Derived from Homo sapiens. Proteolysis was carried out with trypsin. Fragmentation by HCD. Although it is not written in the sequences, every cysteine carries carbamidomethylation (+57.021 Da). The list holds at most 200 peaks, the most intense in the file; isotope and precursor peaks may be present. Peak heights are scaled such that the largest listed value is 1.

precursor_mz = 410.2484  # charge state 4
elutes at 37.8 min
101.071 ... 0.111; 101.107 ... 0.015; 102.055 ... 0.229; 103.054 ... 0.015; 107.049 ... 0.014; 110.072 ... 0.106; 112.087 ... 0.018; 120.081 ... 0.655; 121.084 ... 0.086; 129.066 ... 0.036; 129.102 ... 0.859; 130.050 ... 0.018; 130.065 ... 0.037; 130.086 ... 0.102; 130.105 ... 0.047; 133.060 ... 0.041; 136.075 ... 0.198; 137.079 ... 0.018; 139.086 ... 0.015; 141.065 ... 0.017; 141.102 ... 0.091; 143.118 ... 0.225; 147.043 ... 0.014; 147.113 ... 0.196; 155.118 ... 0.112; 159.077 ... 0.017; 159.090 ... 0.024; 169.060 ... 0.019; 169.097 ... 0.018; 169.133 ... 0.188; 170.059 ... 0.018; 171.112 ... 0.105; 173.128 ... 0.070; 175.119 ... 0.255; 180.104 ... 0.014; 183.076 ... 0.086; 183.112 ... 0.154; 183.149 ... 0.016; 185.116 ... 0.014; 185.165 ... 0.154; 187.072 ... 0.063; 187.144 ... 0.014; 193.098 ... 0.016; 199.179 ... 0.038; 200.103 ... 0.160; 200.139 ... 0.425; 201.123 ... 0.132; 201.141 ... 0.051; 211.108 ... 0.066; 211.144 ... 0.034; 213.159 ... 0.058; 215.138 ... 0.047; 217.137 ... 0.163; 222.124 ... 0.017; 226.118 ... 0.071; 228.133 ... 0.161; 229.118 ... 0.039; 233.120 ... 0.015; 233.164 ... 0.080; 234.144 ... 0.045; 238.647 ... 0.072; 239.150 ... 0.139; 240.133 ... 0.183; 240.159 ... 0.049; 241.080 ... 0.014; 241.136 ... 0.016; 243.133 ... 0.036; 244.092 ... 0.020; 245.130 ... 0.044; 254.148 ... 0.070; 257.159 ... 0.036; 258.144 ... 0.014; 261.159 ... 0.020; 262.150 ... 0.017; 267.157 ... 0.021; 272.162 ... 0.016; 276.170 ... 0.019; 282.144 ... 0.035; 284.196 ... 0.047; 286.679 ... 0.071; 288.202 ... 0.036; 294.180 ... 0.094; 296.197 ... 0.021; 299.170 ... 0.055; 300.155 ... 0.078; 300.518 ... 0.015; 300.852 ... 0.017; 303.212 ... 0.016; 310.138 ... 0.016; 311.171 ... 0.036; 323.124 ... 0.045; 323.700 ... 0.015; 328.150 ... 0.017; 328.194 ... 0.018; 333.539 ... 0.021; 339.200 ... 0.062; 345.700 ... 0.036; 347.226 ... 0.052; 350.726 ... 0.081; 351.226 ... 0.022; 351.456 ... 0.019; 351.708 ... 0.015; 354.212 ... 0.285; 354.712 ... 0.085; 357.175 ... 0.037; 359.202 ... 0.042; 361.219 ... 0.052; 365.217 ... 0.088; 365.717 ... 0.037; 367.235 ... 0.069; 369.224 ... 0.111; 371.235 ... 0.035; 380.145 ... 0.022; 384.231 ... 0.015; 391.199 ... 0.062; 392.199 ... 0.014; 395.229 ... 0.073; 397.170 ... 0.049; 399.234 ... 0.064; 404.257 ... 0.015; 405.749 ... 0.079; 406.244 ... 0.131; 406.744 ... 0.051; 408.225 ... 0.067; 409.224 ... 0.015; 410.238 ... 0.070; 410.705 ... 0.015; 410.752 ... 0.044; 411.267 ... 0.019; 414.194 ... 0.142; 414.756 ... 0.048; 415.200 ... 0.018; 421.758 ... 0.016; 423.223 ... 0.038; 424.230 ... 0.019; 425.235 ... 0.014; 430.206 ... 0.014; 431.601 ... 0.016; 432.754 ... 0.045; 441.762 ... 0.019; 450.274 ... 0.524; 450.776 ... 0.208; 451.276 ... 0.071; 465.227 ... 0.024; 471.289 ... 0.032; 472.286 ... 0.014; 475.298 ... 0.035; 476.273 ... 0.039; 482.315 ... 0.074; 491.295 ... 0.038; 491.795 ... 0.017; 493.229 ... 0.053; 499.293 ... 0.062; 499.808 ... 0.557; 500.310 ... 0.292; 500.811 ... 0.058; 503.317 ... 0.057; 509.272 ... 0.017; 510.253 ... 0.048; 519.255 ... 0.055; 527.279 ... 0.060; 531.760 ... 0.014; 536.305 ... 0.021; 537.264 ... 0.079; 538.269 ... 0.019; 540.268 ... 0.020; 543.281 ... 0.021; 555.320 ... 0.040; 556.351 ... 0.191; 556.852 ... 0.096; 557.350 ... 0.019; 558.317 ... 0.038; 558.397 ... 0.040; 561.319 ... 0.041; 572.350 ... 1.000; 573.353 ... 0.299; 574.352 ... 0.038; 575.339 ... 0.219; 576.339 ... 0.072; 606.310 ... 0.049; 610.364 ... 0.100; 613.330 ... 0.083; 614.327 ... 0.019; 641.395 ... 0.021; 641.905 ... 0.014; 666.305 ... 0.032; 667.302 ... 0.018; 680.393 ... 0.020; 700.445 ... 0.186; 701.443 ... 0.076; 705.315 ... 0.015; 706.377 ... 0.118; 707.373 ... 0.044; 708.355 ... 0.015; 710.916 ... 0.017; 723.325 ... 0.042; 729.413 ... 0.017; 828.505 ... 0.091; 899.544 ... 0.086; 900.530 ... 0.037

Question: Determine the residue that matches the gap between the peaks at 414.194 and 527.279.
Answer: For a gap of 113.085, the match is leucine or isoleucine (L/I), with residue mass 113.084.

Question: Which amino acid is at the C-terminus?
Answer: R, arginine.

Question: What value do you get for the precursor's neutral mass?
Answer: Using (m/z − 1.00728) × 4, the mass is 1636.964 Da.

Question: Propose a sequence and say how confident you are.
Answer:
1) NLEGIIVAQKPATKR | high

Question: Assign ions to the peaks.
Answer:
y1: 175.119
y2: 303.212
y3: 404.257
y4: 475.298
y5: 572.350
y5++: 286.679
y6: 700.445
y6++: 350.726
y7: 828.505
y7++: 414.756
y8: 899.544
y8++: 450.274
y8+++: 300.518
y9++: 499.808
y9+++: 333.539
y10++: 556.351
y10+++: 371.235
y12++: 641.395
b2: 228.133
b3: 357.175
b4: 414.194
b5: 527.279
y5-NH3: 555.320
y7-NH3++: 406.244
y8-NH3++: 441.762
y9-NH3++: 491.295
b2-NH3: 211.108
b4-NH3: 397.170
b5-H2O: 509.272
b5-NH3: 510.253
a2: 200.139
p-H2O++++: 405.749
LEG-H2O internal: 282.144
GII internal: 284.196
VAQ internal: 299.170
LEG internal: 300.155
QKP internal: 354.212
imm(Q): 101.071
imm(K): 101.107
imm(E): 102.055
imm(R-NH3): 112.087
a2 M+1: 201.141
y8+++ M+1: 300.852
y6++ M+1: 351.226
y7-NH3++ M+1: 406.744
b4 M+1: 415.200
y8++ M+1: 450.776
y8++ M+2: 451.276
y9-NH3++ M+1: 491.795
y9++ M+1: 500.310
y9++ M+2: 500.811
y10++ M+1: 556.852
y10++ M+2: 557.350
y5 M+1: 573.353
y5 M+2: 574.352
y6 M+1: 701.443

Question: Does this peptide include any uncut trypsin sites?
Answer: The number of missed sites is 1: after K14.

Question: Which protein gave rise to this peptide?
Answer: Transmembrane and coiled-coil domain-containing protein 2 (TMCO2, Q7Z6W1), residues 142 to 156.

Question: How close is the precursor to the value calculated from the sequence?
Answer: Using the theoretical m/z of 410.2479, one obtains an error of +1.3 ppm.

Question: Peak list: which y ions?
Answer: y1, y2, y3, y4, y5, y6, y7, y8, y9, y10 and y12.